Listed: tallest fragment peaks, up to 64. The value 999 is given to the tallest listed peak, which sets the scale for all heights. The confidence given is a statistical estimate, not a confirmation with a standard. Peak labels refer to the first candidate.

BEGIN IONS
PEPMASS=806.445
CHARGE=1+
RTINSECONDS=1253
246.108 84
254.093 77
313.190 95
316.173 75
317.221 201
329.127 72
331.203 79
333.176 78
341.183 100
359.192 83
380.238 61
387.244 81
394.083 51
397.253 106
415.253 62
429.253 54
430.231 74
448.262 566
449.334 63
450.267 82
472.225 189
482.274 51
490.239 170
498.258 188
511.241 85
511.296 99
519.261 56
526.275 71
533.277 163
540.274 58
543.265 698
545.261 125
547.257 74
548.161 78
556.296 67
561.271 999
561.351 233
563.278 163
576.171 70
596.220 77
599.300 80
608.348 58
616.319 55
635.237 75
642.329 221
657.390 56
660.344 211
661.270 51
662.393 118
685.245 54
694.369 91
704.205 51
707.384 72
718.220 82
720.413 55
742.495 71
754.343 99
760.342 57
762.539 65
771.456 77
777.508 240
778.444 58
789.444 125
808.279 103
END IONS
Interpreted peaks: y3 +AVK at 317.221 | y4 +M at 448.262 | y5 +I at 561.351 | y6 +T at 662.393 | b3 +SGT at 246.108 | b4 +I at 359.192 | b5 +M at 490.239 | b6 +A at 561.271 | b7 +V at 660.344 | b4-H2O at 341.183 | b5-H2O at 472.225 | b6-H2O at 543.265 | b7-H2O at 642.329 | a4 at 331.203 | a6 at 533.277 | precursor-NH3 at 789.444 | IMA internal at 316.173
Proposed peptides:
#1 SGTIMAVK: 99%
Mods: none
Calculated monoisotopic mass: 805.4368 Da
Bonds covered: 6 of 7
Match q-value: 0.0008
Protein match: Dual specificity mitogen-activated protein kinase kinase 3 (MAP2K3, P46734)
Taxon: Homo sapiens

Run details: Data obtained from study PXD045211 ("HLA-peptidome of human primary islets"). Taxon: Homo sapiens. Sample conditions: material: pancreatic islets; clinical group: non-diabetic donor; treatment: none (untreated); extract: HLA class I-bound peptides (W6/32 immunoprecipitation). Was there a digestion step? No, the peptides were measured without protease treatment. Mass spectrometer: timsTOF SCP.